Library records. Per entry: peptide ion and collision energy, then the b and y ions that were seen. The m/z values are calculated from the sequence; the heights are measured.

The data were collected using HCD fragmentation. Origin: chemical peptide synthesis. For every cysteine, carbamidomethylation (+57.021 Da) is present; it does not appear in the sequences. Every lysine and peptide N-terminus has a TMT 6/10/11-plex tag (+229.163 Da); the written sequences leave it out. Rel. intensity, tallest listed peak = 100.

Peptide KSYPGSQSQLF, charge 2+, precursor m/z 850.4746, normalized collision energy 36
166.09/14.0% y1
279.17/10.0% y2
496.30/23.0% b5^2
539.82/37.0% b6^2
587.43/42.0% b1
603.85/97.0% b7^2
647.36/100.0% b8^2
674.46/36.0% b2
711.39/99.0% b9^2
767.94/14.0% b10^2
837.52/65.0% b3
863.43/9.0% y8
934.58/2.0% b4
991.60/15.0% b5
1078.63/23.0% b6
1206.69/16.0% b7
1293.72/16.0% b8
1421.78/5.0% b9

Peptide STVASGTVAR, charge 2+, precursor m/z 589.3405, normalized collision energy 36
175.12/89.0% y1
246.16/8.0% y2
317.20/22.0% b1
418.25/28.0% b2
503.29/9.0% y5
517.32/33.0% b3
588.36/41.0% b4
590.33/14.0% y6
661.36/32.0% y7
675.39/23.0% b5
732.41/47.0% b6
760.43/31.0% y8
833.46/100.0% b7
861.48/53.0% y9
932.53/38.0% b8
1003.56/39.0% b9

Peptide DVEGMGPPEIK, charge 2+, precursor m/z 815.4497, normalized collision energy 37
345.20/100.0% b1
376.28/85.0% y1
406.76/6.0% y5^2
444.27/39.0% b2
489.36/53.0% y2
573.31/54.0% b3
618.40/7.0% y3
630.33/66.0% b4
643.35/2.0% y10^2
715.46/36.0% y4
761.37/52.0% b5
812.51/66.0% y5
818.39/75.0% b6
869.53/57.0% y6
915.44/13.0% b7
1000.57/9.0% y7
1012.50/1.0% b8
1057.59/25.0% y8
1141.54/22.0% b9
1186.63/11.0% y9
1254.62/9.0% b10
1285.70/9.0% y10

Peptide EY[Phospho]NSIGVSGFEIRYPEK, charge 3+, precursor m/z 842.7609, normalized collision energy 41
188.64/3.0% y1^2
253.16/11.0% y2^2
301.69/11.0% y3^2
359.21/40.0% b1
376.28/100.0% y1
461.27/5.0% y5^2
505.32/20.0% y2
517.81/33.0% y6^2
602.24/9.0% b2
602.37/71.0% y3
716.29/23.0% b3
727.90/6.0% y10^2
765.43/37.0% y4
803.32/22.0% b4
805.94/15.0% y12^2
862.48/7.0% y13^2
906.00/8.0% y14^2
916.40/10.0% b5
921.54/6.0% y5
973.42/22.0% b6
1034.62/7.0% y6
1072.49/12.0% b7
1367.75/5.0% y9
1454.78/17.0% y10
1610.87/9.0% y12

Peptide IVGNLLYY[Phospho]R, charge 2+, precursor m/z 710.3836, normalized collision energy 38
175.12/60.0% y1
343.25/100.0% b1
418.15/9.0% y2
442.32/27.0% b2
499.34/10.0% b3
581.21/14.0% y3
613.39/47.0% b4
694.30/13.0% y4
726.47/57.0% b5
807.38/10.0% y5
839.56/41.0% b6
921.42/8.0% y6
978.44/33.0% y7
1002.62/12.0% b7
1077.51/55.0% y8

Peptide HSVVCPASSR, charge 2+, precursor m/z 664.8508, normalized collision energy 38
175.12/26.0% y1
367.23/39.0% b1
406.72/14.0% b5^2
454.26/33.0% b2
517.27/24.0% y5
553.33/32.0% b3
652.40/33.0% b4
677.30/18.0% y6
776.37/23.0% y7
812.43/26.0% b5
875.44/21.0% y8
962.47/100.0% y9
980.52/10.0% b7

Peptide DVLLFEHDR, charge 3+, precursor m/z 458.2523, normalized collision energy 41
175.12/42.0% y1
214.11/10.0% y3^2
290.15/12.0% y2
345.20/83.0% b1
352.16/1.0% y5^2
427.20/26.0% y3
444.27/100.0% b2
556.25/17.0% y4
557.35/64.0% b3
670.43/12.0% b4
703.32/18.0% y5
816.40/4.0% y6

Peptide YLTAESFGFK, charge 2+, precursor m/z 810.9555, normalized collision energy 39
376.28/56.0% y1
393.23/100.0% b1
506.32/61.0% b2
523.34/21.0% y2
580.37/51.0% y3
607.37/39.0% b3
678.40/27.0% b4
727.43/27.0% y4
807.45/41.0% b5
814.47/43.0% y5
894.48/26.0% b6
943.51/20.0% y6
1014.55/29.0% y7
1041.55/9.0% b7
1098.57/11.0% b8
1115.59/27.0% y8
1228.68/17.0% y9
1245.64/6.0% b9

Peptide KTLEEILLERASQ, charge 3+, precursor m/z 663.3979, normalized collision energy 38
147.08/17.0% y1
234.11/14.0% y2
294.22/13.0% b1^2
305.15/3.0% y3
344.74/26.0% b2^2
401.28/27.0% b3^2
461.25/17.0% y4
465.80/48.0% b4^2
530.33/100.0% b5^2
586.87/73.0% b6^2
590.29/14.0% y5
643.41/66.0% b7^2
699.95/18.0% b8^2
703.37/29.0% y6
764.47/13.0% b9^2
816.46/31.0% y7
921.56/1.0% b12^2
929.54/15.0% y8
1058.58/12.0% y9
1172.73/2.0% b6
1187.63/10.0% y10
1285.81/2.0% b7
1300.71/3.0% y11
1401.76/4.0% y12

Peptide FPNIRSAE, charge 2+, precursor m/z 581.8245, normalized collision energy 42
148.06/24.0% y1
219.10/12.0% y2
306.13/4.0% y3
377.24/100.0% b1
393.71/1.0% y7^2
429.26/25.0% b5^2
462.23/9.0% y4
472.78/7.0% b6^2
474.29/5.0% b2
508.30/4.0% b7^2
575.31/9.0% y5
588.33/84.0% b3
689.36/7.0% y6
701.42/22.0% b4
786.41/81.0% y7

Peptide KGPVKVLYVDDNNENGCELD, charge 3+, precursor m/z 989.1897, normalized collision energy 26
134.04/15.8% y1
247.13/31.6% y2
294.22/10.5% b1^2
376.17/21.1% y3
536.20/26.3% y4
587.43/15.8% b1
593.22/15.8% y5
599.42/21.1% b5^2
648.95/21.1% b6^2
705.49/63.2% b7^2
707.27/21.1% y6
787.03/47.4% b8^2
836.31/10.5% y7
836.56/84.2% b9^2
894.07/100.0% b10^2
951.59/89.5% b11^2
1008.61/42.1% b12^2
1065.63/63.2% b13^2
1130.15/94.7% b14^2
1187.17/84.2% b15^2
1215.68/42.1% b16^2
1295.70/15.8% b17^2
1360.22/47.4% b18^2

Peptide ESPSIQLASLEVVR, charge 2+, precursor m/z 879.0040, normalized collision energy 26
175.12/58.0% y1
274.19/8.0% y2
359.21/90.0% b1
373.26/30.0% y3
446.24/100.0% b2
502.30/8.0% y4
615.38/6.0% y5
630.33/12.0% b4
656.39/2.0% y12^2
699.90/7.0% y13^2
702.41/13.0% y6
743.41/28.0% b5
773.45/16.0% y7
871.47/49.0% b6
886.54/13.0% y8
984.56/17.0% b7
1014.59/23.0% y9
1055.59/14.0% b8
1127.68/5.0% y10
1142.63/7.0% b9
1214.71/4.0% y11
1255.71/7.0% b10
1311.76/56.0% y12
1384.75/15.0% b11
1398.80/40.0% y13
1483.82/7.0% b12
1582.89/15.0% b13

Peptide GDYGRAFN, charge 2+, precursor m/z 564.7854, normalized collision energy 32
133.06/2.0% y1
280.13/1.0% y2
389.71/4.0% b5^2
402.22/8.0% b2
425.22/2.0% b6^2
498.76/3.0% b7^2
507.27/2.0% y4
565.28/100.0% b3
727.35/4.0% y6

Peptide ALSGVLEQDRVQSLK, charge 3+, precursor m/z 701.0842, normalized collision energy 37
301.21/75.0% b1
376.28/62.5% y1
414.29/50.0% b2
480.31/100.0% y6^2
489.36/25.0% y2
501.32/25.0% b3
558.34/37.5% b4
576.39/50.0% y3
601.86/50.0% y8^2
649.87/25.0% b10^2
657.41/87.5% b5
704.45/37.5% y4
722.92/12.5% y10^2
770.50/50.0% b6
800.96/25.0% y12^2
803.52/37.5% y5
806.95/12.5% b13^2
844.48/62.5% y13^2
863.49/12.5% b14^2
899.54/37.5% b7
901.02/62.5% y14^2
1142.63/37.5% b9